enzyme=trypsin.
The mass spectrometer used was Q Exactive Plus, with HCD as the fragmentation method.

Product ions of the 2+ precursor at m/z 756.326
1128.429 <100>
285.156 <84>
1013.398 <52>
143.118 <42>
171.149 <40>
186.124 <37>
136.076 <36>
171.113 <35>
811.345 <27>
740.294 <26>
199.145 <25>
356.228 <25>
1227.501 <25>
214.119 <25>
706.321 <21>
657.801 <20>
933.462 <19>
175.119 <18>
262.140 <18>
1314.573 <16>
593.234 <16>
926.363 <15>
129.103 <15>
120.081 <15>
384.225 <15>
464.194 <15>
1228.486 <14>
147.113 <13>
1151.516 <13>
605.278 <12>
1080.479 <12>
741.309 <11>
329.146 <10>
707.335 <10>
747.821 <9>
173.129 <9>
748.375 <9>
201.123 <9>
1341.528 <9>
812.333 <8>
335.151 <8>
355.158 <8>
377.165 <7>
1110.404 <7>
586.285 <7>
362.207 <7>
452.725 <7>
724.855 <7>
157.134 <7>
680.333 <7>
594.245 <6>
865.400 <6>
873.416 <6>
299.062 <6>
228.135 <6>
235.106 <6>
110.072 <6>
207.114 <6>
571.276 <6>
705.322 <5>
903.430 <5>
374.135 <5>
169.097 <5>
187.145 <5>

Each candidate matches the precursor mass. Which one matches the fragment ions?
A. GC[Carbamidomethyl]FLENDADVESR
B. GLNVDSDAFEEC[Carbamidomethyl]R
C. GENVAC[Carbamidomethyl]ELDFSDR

Option B: GLNVDSDAFEEC[Carbamidomethyl]R. Matched b and y ions per candidate: 2 for A, 15 for B and 1 for C.

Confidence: almost certain, 99%
Peak labels: imm. F = 120.081, a2 = 143.118, b2 = 171.113, y1 = 175.119, internal NV-CO = 186.124, internal NV = 214.119, internal LN = 228.135, b3 = 285.156, internal NVD = 329.146, y2 = 335.151, a4 = 356.228, b4 = 384.225, y3 = 464.194, b6 = 586.285, y4 = 593.234, y5 = 740.294, prec-NH3²⁺ = 747.821, y6 = 811.345, y7 = 926.363, y8 = 1013.398, y9-H2O = 1110.404, y9 = 1128.429, y10 = 1227.501, y11 = 1341.528